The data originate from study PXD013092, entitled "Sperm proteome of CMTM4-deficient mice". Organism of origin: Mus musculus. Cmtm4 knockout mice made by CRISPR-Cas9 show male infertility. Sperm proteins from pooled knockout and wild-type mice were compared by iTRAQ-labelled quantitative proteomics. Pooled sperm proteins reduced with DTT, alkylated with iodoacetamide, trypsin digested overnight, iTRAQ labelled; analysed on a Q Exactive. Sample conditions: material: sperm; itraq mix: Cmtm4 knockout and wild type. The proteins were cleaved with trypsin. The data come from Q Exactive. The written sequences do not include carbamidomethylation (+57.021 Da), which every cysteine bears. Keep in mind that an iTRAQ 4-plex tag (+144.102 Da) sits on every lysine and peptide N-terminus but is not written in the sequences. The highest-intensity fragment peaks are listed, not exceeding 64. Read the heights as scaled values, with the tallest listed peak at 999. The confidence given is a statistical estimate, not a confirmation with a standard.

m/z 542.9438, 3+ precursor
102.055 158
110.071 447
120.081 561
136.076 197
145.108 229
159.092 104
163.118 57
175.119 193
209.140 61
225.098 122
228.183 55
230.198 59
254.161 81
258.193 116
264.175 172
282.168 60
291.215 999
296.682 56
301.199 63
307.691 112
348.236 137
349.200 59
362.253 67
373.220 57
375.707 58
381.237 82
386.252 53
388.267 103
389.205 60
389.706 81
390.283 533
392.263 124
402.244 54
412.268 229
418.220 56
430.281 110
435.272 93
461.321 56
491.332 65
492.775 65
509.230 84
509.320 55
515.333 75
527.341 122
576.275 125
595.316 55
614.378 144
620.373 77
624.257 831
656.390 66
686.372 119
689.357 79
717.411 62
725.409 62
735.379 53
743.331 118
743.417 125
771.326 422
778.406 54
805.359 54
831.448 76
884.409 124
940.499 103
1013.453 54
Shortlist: {"GFCDFLESHVK": 0.99}
Mods: only the fixed ones
Chemical formula: C68[13C]6H111N17[15N]2O20S
Theoretical neutral mass: 1625.8115 Da
Error: -1.2 ppm
Share of listed intensity explained: 60%
Backbone bonds with an ion: 9 of 10
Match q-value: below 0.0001
Species: Mus musculus
Observed mass: 1625.810 Da
Residues the ladder does not order: G1-F2
Explained peaks: imm. E 102.06, imm. H 110.07, imm. F 120.08, tag ion 145.11, int SH 225.10, y3++ 264.18, y1+ 291.22, y4++ 307.69, b2+ 349.20, y2+ 390.28, b3+ 509.23, y3+ 527.34, y4+ 614.38, b4+ 624.26, y5-H2O+ 725.41, a5+ 743.33, y5+ 743.42, b5+ 771.33, b6+ 884.41, b7+ 1013.45